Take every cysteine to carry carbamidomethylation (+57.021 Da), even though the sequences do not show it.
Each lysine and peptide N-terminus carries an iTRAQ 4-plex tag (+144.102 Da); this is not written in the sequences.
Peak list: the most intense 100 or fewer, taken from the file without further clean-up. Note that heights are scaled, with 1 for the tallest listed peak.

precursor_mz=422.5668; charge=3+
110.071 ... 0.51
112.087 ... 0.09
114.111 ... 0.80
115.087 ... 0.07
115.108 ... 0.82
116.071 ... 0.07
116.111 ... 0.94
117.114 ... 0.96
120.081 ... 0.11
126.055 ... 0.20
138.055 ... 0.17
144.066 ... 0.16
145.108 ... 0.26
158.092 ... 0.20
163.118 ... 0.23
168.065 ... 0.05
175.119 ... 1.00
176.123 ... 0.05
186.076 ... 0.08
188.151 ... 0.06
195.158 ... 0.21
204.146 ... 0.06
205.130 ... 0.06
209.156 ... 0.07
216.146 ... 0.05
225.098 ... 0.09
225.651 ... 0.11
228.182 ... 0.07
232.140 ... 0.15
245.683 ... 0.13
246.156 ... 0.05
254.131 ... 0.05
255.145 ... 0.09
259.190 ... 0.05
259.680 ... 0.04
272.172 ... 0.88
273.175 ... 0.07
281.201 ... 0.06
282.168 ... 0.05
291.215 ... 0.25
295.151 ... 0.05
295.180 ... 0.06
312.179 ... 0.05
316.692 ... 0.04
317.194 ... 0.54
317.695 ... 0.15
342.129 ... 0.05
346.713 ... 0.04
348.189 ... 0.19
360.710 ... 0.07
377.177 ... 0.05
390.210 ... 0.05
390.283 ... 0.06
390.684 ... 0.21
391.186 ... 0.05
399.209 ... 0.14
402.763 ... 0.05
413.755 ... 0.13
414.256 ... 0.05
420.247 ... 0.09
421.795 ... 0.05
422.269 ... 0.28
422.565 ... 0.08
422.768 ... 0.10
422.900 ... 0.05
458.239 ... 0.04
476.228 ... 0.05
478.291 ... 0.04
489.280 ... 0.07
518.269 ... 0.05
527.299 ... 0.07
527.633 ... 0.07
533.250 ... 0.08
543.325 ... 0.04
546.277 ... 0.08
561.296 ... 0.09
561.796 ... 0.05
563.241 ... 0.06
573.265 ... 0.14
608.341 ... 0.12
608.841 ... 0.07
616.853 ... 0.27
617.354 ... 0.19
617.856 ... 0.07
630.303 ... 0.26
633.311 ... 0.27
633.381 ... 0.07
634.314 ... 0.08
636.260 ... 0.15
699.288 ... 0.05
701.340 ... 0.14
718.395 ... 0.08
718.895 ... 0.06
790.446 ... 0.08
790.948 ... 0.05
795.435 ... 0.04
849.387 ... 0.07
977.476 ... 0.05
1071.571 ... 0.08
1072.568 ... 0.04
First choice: KTDSFSHR
Reliability: 99%
Elemental formula: C49[13C]6H88N16[15N]2O16
Monoisotopic mass: 1264.6768 Da
Precursor error: +1.4 ppm
Cleavages seen: 7 of 7
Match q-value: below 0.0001
Protein's organism: Mus musculus
Precursor neutral mass: 1264.679 Da
Order taken from the database: none
Peak labels:
| m/z | ion |
|---|---|
| 110.071 | H immonium |
| 112.087 | R-17 immonium |
| 114.111 | reporter |
| 115.108 | reporter |
| 116.111 | reporter |
| 117.114 | reporter |
| 120.081 | F immonium |
| 145.108 | intact tag |
| 158.092 | y1-17 |
| 175.119 | y1 |
| 176.123 | y1 iso1 |
| 209.156 | b1^2 |
| 259.680 | b2^2 |
| 295.151 | y2-17 |
| 312.179 | y2 |
| 317.194 | b3^2 |
| 317.695 | b3^2 iso1 |
| 360.710 | b4^2 |
| 399.209 | y3 |
| 422.565 | precursor^3 |
| 422.900 | precursor^3 iso1 |
| 546.277 | y4 |
| 633.311 | y5 |
| 633.381 | b3 |
| 634.314 | y5 iso1 |
| 849.387 | y7 |

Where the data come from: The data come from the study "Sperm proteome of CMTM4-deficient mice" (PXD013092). Sample source (organism): Mus musculus. Conditions of this sample: material: sperm; itraq mix: Cmtm4 knockout and wild type. Protein cleavage by trypsin. Tandem mass spectra were obtained on Q Exactive.